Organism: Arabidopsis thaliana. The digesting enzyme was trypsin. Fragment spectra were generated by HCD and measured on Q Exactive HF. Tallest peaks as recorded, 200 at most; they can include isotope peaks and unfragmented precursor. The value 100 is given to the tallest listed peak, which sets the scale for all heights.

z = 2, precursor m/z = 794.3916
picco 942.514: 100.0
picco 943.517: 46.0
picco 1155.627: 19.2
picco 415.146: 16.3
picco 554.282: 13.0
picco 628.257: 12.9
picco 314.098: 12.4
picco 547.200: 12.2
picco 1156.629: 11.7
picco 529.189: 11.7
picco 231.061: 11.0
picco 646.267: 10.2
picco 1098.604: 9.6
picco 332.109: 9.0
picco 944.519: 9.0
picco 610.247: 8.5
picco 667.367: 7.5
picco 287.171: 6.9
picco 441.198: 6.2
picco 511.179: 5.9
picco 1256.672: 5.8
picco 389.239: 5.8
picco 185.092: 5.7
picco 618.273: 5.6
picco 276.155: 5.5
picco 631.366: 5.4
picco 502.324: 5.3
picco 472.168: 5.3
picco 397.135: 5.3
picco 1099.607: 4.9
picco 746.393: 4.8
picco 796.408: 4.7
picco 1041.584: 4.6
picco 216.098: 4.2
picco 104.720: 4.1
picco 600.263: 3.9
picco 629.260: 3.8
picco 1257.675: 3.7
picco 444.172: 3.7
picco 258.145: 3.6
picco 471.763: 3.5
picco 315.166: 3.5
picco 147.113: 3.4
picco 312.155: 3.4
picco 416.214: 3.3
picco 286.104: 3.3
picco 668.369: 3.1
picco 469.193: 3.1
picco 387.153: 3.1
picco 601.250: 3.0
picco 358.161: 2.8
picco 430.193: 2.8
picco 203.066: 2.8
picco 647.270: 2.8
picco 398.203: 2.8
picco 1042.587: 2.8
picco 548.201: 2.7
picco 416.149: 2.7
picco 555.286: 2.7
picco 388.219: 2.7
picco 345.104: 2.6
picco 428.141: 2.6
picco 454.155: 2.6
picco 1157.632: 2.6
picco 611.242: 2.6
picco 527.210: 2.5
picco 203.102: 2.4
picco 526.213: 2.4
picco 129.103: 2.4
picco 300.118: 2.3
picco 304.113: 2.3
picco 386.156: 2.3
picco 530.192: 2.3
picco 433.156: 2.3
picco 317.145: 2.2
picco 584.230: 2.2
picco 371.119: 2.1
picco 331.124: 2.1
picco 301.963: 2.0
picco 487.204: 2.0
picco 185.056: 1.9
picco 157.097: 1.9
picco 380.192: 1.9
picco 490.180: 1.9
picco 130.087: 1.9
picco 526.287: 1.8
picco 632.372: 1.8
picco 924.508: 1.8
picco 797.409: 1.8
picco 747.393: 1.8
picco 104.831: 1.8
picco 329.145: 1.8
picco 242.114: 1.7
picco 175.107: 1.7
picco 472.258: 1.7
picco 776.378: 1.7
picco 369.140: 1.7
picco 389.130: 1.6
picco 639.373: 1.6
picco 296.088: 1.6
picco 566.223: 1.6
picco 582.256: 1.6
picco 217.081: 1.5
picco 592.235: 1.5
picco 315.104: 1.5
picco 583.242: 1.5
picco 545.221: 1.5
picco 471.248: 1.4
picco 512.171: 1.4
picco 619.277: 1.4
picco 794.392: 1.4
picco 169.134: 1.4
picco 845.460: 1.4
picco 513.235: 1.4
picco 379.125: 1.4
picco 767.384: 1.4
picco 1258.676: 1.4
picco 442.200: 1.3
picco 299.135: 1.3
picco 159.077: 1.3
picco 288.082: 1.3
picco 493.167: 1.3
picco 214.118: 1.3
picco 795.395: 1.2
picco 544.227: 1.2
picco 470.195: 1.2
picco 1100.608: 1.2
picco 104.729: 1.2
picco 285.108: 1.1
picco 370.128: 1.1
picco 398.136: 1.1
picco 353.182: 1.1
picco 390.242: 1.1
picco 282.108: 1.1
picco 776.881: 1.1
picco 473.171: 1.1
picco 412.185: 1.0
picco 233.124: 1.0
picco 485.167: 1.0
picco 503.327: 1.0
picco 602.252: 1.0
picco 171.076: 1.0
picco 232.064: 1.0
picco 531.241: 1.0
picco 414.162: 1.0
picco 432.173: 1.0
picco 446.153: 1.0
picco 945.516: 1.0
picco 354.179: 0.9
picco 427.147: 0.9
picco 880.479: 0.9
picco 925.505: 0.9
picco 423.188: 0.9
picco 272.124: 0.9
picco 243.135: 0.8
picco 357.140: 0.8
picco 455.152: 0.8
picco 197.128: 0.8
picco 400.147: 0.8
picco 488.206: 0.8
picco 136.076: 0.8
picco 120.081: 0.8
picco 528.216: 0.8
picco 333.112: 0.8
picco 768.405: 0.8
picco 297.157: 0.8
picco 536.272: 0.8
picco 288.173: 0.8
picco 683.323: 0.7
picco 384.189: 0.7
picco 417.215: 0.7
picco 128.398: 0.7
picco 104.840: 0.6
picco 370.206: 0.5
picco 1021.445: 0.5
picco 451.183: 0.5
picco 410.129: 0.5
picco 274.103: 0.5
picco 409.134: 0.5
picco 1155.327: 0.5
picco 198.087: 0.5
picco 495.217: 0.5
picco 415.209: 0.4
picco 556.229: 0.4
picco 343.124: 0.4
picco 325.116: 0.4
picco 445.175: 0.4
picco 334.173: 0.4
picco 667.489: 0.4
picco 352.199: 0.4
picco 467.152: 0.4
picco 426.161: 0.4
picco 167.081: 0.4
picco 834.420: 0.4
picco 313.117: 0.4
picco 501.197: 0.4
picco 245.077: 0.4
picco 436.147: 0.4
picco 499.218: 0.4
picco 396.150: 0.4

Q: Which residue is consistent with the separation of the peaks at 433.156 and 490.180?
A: The separation is 57.024, consistent with glycine (G) at residue mass 57.021.

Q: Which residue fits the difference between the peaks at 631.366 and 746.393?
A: Observed difference: 115.027. Matching residue: aspartate (D). Residue mass: 115.027.

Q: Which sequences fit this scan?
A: DDTTGGVPVDELIEK (prob. 99%)

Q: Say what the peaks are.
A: [(942.514, "y(8)"), (943.517, "y(8) iso1"), (1155.627, "y(11)"), (415.146, "b(4)-H2O"), (554.282, "PVDEL internal"), (628.257, "b(7)-H2O"), (314.098, "b(3)-H2O"), (547.200, "b(6)"), (1156.629, "y(11) iso1"), (529.189, "b(6)-H2O"), (231.061, "b(2)"), (646.267, "b(7)"), (1098.604, "y(10)"), (332.109, "b(3)"), (944.519, "y(8) iso2"), (667.367, "PVDELI internal"), (441.198, "PVDE internal"), (1256.672, "y(12)"), (389.239, "y(3)"), (185.092, "TT-H2O internal"), (618.273, "a(7)"), (276.155, "y(2)"), (631.366, "y(5)"), (502.324, "y(4)"), (472.168, "b(5)-H2O"), (1099.607, "y(10) iso1"), (746.393, "y(6)"), (1041.584, "y(9)"), (216.098, "TGG internal"), (629.260, "b(7)-H2O iso1"), (1257.675, "y(12) iso1"), (258.145, "y(2)-H2O"), (471.763, "y(8)^2+"), (315.166, "TGGV internal"), (147.113, "y(1)"), (312.155, "PVD internal"), (668.369, "PVDELI internal iso1"), (358.161, "DEL internal"), (203.066, "a(2)"), (647.270, "b(7) iso1"), (1042.587, "y(9) iso1"), (548.201, "b(6) iso1"), (416.149, "b(4)-H2O iso1"), (555.286, "PVDEL internal iso1"), (1157.632, "y(11) iso2"), (203.102, "TT internal"), (129.103, "y(1)-H2O"), (304.113, "a(3)"), (530.192, "b(6)-H2O iso1"), (433.156, "b(4)"), (317.145, "TTGG internal"), (157.097, "GV internal"), (490.180, "b(5)"), (130.087, "y(1)-NH3"), (632.372, "y(5) iso1"), (924.508, "y(8)-H2O"), (747.393, "y(6) iso1"), (175.107, "TT-CO internal"), (217.081, "DT internal"), (315.104, "b(3)-H2O iso1"), (471.248, "DELI internal"), (619.277, "a(7) iso1"), (794.392, "precursor^2+"), (169.134, "VP-CO internal"), (845.460, "y(7)"), (1258.676, "y(12) iso2"), (442.200, "PVDE internal iso1"), (159.077, "TG internal"), (214.118, "GGV internal"), (1100.608, "y(10) iso2"), (390.242, "y(3) iso1"), (473.171, "b(5)-H2O iso1"), (503.327, "y(4) iso1"), (232.064, "b(2) iso1"), (945.516, "y(8) iso3"), (925.505, "y(8)-H2O iso1"), (243.135, "EL internal"), (197.128, "VP internal"), (333.112, "b(3) iso1"), (198.087, "TGG-H2O internal"), (245.077, "DE internal")]

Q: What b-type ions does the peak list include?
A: b2, b3, b4, b5, b6 and b7.

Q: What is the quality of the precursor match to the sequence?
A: By calculation the m/z is 794.3910, which means an error of +0.7 ppm.

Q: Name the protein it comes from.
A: ATPase 6, plasma membrane-type (AHA6, Q9SH76), residues 545 to 559 (shared; other genes: 4).